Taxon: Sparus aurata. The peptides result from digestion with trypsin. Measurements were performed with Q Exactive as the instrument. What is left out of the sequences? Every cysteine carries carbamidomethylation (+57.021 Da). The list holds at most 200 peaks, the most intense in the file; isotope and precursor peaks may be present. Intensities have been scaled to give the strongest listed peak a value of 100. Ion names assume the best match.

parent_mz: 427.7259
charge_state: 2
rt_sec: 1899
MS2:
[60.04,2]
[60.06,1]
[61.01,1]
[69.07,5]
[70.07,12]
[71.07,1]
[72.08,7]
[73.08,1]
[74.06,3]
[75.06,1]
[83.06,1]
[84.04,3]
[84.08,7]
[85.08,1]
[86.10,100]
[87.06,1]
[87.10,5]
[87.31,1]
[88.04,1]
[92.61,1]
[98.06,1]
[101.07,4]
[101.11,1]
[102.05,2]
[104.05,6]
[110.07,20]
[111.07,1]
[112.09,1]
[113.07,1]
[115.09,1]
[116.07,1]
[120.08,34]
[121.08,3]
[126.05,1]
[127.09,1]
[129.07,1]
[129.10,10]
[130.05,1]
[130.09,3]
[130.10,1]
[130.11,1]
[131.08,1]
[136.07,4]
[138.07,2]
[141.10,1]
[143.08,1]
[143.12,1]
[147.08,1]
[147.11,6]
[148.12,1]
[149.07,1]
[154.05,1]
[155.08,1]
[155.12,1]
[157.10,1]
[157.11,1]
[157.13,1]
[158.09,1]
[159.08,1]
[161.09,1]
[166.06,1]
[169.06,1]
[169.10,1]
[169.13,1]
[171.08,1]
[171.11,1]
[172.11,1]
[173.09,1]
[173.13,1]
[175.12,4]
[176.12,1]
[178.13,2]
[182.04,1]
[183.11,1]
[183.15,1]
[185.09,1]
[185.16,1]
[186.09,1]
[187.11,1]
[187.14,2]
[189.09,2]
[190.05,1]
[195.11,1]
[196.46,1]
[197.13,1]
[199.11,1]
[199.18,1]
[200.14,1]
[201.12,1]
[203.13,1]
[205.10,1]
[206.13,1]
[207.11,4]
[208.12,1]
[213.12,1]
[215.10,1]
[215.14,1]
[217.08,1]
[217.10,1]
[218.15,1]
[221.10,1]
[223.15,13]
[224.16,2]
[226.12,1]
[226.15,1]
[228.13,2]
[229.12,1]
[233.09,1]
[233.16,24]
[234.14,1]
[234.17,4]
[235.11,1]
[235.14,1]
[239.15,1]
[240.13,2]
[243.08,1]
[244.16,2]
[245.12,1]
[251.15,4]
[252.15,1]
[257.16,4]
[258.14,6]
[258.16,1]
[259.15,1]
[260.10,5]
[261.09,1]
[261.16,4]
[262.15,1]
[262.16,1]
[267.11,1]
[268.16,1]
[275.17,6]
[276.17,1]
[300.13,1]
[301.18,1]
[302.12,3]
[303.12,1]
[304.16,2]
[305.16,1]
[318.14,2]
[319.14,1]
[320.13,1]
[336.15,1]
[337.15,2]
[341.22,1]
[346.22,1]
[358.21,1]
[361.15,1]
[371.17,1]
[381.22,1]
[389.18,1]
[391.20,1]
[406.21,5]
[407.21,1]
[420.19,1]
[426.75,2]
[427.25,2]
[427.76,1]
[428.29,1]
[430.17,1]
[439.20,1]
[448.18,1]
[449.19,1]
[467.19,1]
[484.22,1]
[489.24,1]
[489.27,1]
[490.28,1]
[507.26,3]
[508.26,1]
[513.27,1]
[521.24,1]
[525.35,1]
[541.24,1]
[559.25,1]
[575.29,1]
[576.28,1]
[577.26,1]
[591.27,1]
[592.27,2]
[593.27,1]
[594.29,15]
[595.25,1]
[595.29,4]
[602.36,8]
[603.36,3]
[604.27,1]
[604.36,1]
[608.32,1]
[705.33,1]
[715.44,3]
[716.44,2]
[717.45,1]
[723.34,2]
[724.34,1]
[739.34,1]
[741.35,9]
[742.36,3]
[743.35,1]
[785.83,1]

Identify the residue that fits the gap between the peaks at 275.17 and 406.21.
A difference of 131.04 is observed; it matches methionine (M), residue mass 131.04.

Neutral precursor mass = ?
Applying (m/z − 1.00728) × 2 yields 853.437 Da.

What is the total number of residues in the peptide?
7 residues long.

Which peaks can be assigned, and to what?
86.10 is imm(L/I) | 120.08 is imm(F) | 233.16 is a2 | 594.29 is y5 | 129.10 is y1-H2O | 741.35 is y6 | 84.08 is imm(K-NH3) | 258.14 is y2-NH3 | 275.17 is y2 | 147.11 is y1 | 104.05 is imm(M) | 87.10 is imm(L/I) iso1 | 260.10 is internal-MQ | 406.21 is y3 | 261.16 is b2 | 257.16 is y2-H2O | 595.29 is y5 iso1 | 101.07 is imm(Q) | 207.11 is internal-FS-CO | 234.17 is a2 iso1 | 74.06 is imm(T) | 84.04 is imm(Q-NH3) | 742.36 is y6 iso1 | 130.09 is y1-NH3 | 507.26 is y4 | 121.08 is imm(F) iso1 | 302.12 is internal-STM-H2O | 318.14 is internal-FST-H2O | 60.04 is imm(S) | 189.09 is internal-ST | 723.34 is y6-H2O | 161.09 is internal-ST-CO | 448.18 is internal-STMQ | 235.11 is internal-FS | 336.15 is internal-FST | 320.13 is internal-STM | 171.08 is internal-ST-H2O | 576.28 is y5-H2O | 407.21 is y3 iso1 | 724.34 is y6-H2O iso1 | 259.15 is y2-NH3 iso1 | 233.09 is internal-TM | 361.15 is internal-TMQ | 276.17 is y2 iso1 | 262.16 is b2 iso1 | 205.10 is internal-TM-CO | 319.14 is internal-FST-H2O iso1 | 508.26 is y4 iso1 | 208.12 is internal-FS-CO iso1 | 217.10 is internal-FS-H2O | 577.26 is y5-NH3 | 85.08 is imm(K-NH3) iso1 | 101.11 is imm(K) | 303.12 is internal-STM-H2O iso1 | 389.18 is y3-NH3 | 489.24 is y4-H2O | 148.12 is y1 iso1 | 467.19 is internal-FSTM | 258.16 is y2-H2O iso1

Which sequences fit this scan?
IFSTMQK
Match confidence: 99%
Alternative assignments: none in contention

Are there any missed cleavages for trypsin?
There are none.

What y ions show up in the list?
y1, y2, y3, y4, y5 and y6.

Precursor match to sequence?
The error is +0.6 ppm relative to the theoretical m/z of 427.7257.

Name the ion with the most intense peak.
m/z 86.10 is due to imm(L/I), that is, the immonium ion of leucine or isoleucine.